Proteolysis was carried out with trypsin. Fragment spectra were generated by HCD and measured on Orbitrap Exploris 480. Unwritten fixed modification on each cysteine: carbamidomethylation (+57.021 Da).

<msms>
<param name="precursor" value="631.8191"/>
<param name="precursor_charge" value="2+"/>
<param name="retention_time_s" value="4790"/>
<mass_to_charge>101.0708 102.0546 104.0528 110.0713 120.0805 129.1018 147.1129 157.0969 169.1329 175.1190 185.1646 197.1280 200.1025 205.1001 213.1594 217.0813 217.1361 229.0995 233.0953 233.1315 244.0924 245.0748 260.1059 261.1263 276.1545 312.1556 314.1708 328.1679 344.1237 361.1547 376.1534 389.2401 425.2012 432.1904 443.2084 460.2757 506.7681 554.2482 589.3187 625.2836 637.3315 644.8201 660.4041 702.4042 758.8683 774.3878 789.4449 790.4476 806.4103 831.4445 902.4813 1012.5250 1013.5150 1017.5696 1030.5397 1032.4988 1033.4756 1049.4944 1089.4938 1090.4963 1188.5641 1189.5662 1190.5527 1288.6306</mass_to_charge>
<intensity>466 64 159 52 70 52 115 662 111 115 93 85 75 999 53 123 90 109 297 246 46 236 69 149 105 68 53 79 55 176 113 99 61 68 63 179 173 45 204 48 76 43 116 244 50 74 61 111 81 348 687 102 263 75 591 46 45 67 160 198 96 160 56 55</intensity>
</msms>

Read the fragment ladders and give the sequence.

The precursor at m/z 631.8191, charge 2+, has a neutral mass of 1261.624 Da.

Reading the y ions from the C-terminus, with water plus a proton (19.018) as the start:
y1 147.1129: +128.0951 = K
y2 276.1545: +129.0416 = E
y3 389.2401: +113.0856 = L/I
y4 460.2757: +71.0356 = A
y5 589.3187: +129.0430 = E
y6 702.4042: +113.0855 = L/I
y7 831.4445: +129.0403 = E
y8 902.4813: +71.0368 = A
y9 1030.5397: +128.0584 = Q
From: last y ion; to: whole peptide (MH+); difference: 232.09 = a gap that could be M + T

Starting from a proton (1.007), the b series reads from the N-terminus:
b2 233.0953: +232.0880 = a gap that could be M + T
b3 361.1547: +128.0594 = Q
b4 432.1904: +71.0357 = A

What the steps support is (232.0880 Da)QAELEALEK; they leave the rest open. Read L as L or I.

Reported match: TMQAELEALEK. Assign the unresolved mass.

TM weighs 232.088, for the gap of 232.0880.
The peptide's calculated mass is 1261.622 Da.

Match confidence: 0.99
Identified fragments:
ion	m/z
Imm-Q	101.0708
Imm-E	102.0546
Imm-M	104.0528
y1-H2O	129.1018
y1	147.1129
internal QA	200.1025
a2	205.1001
b2	233.0953
internal MQ	260.1059
y2	276.1545
internal AEL	314.1708
b3-NH3	344.1237
b3	361.1547
y3	389.2401
b4	432.1904
y4	460.2757
y9-H2O++	506.7681
y5	589.3187
y6	702.4042
y7	831.4445
y8	902.4813
y9-H2O	1012.5250
y9-NH3	1013.5150
y9	1030.5397
Probable second peptide in the scan: M[Oxidation]LDPMVVGEEHYEVAR, charge 3, m/z 630.96; its peaks: y1 175.1190, b2 261.1263, b3 376.1534, y5 637.3315, y6 774.3878, y9 1089.4938, y10 1188.5641